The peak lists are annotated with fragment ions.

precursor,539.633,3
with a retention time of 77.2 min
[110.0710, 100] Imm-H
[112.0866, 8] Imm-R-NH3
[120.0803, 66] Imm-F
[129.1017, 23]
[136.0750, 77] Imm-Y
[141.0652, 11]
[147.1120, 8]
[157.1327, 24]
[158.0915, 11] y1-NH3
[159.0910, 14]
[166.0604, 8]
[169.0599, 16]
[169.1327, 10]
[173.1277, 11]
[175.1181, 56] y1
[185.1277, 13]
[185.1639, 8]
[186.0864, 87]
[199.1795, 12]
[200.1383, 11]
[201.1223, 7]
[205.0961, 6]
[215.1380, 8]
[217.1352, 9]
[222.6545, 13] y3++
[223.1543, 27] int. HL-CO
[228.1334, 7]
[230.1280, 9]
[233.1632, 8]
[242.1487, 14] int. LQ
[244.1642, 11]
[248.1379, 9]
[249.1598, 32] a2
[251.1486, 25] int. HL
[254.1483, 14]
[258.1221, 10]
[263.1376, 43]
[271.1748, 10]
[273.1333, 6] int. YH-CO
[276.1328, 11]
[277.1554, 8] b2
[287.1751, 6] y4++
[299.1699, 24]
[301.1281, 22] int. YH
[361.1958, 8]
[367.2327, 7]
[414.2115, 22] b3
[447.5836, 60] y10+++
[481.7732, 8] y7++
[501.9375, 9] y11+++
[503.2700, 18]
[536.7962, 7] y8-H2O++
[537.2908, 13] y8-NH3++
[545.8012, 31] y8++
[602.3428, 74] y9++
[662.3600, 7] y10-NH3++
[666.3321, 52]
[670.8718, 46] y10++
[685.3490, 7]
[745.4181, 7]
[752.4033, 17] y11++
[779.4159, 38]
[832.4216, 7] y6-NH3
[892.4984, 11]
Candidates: {"IYHLQLFEELRR": "99%"}
Modified residues: none
Theoretical neutral mass: 1615.8835 Da
Bonds covered: 8 of 11
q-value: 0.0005
Species: Homo sapiens
Order not shown by the fragments: L6-E8, L10-R11

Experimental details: Species in the dataset: Mycobacterium tuberculosis and Homo sapiens. Conditions of this sample: extract: FASP tryptic digest. Protein digestion was performed with trypsin. How were the spectra acquired? On Q Exactive, using HCD.